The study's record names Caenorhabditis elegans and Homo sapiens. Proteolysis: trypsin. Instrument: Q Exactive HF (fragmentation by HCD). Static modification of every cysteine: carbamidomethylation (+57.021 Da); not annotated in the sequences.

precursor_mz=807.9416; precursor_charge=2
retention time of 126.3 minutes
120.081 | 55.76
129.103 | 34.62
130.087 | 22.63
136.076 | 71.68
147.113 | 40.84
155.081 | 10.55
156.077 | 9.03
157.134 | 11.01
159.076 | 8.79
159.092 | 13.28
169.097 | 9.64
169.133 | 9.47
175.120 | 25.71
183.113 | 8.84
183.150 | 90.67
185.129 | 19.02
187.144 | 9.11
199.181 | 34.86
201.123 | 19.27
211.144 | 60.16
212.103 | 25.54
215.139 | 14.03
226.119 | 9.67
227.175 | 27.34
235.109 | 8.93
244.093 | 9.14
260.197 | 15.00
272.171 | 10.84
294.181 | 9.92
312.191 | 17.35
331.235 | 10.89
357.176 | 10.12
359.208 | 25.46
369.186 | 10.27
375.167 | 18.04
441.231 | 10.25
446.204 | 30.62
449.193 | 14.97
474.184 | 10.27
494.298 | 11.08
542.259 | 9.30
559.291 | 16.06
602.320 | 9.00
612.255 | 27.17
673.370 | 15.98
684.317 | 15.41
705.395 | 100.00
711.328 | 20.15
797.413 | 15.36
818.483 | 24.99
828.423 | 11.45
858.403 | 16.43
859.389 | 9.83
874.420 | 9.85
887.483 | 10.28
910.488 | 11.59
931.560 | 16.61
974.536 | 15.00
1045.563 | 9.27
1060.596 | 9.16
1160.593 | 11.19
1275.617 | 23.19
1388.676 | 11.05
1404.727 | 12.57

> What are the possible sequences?
1. PLTENEIIPNYALK | 99%

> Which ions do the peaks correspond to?
147.113 y1
260.197 y2
331.235 y3
494.298 y4
705.395 y6
818.483 y7
931.560 y8
1060.596 y9
1404.727 y12
211.144 b2
312.191 b3
441.231 b4
684.317 b6
797.413 b7
910.488 b8
129.103 y1-H2O
130.087 y1-NH3
294.181 b3-H2O
183.150 a2
157.134 int. AL-CO
185.129 int. AL
187.144 int. LT-CO
199.181 int. II-CO
212.103 int. PN
215.139 int. LT
227.175 int. II
235.109 int. YA
244.093 int. EN
357.176 int. NEI
375.167 int. PNY
446.204 int. PNYA
474.184 int. TENE
559.291 int. PNYAL
136.076 Y immonium

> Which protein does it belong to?
E3 ubiquitin-protein ligase CHIP (chn-1, G5ECY6, Caenorhabditis elegans), residues 232 to 245.